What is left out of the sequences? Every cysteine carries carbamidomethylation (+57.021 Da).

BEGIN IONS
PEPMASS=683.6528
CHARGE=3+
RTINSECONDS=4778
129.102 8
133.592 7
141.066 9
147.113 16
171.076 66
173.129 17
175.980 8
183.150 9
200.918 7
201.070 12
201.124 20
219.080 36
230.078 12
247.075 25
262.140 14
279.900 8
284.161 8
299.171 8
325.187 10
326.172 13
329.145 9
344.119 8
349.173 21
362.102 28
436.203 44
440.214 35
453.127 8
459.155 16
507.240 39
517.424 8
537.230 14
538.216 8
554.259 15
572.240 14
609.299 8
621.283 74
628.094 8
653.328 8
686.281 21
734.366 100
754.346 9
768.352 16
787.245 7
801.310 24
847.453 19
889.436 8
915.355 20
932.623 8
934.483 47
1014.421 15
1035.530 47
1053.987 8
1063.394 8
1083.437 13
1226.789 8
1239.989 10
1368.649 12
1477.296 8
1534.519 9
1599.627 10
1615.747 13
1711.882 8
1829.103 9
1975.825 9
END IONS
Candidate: N(+0.98)MDPLNDNVTSLLNASSDK, high
Modified residues: deamidation on N1
Chemical formula: C83H137N23O35S
Monoisotopic mass: 2047.9368 Da
Protein: Myosin-11 (MYH11, P35749)
Taxon: Homo sapiens
Order taken from the database: N1-M2
Ions assigned: 129.102 -> y(1)-18, 147.113 -> y(1), 173.129 -> internal-VT-28, 201.124 -> internal-VT, 219.080 -> a(2), 230.078 -> internal-ND, 247.075 -> b(2), 262.140 -> y(2), 299.171 -> internal-LNA, 325.187 -> internal-PLN, 326.172 -> internal-DPL, 329.145 -> internal-DNV, 344.119 -> internal-NDN, 349.173 -> y(3), 362.102 -> b(3), 436.203 -> y(4), 440.214 -> internal-DPLN, 459.155 -> b(4), 507.240 -> y(5), 554.259 -> internal-PLNDN, 572.240 -> b(5), 621.283 -> y(6), 653.328 -> internal-PLNDNV, 686.281 -> b(6), 734.366 -> y(7), 801.310 -> b(7), 847.453 -> y(8), 915.355 -> b(8), 934.483 -> y(9), 1014.421 -> b(9), 1035.530 -> y(10)

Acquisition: The origin of the sample is Homo sapiens. Recorded for this sample: clinical group: histologically normal; time: adult; material: colon; extract: basic reversed-phase peptide fractionation; method: basic reversed-phase fractionation, LTQ Orbitrap Elite; fraction: 12. The digest was prepared with trypsin. Tandem mass spectra were obtained by HCD.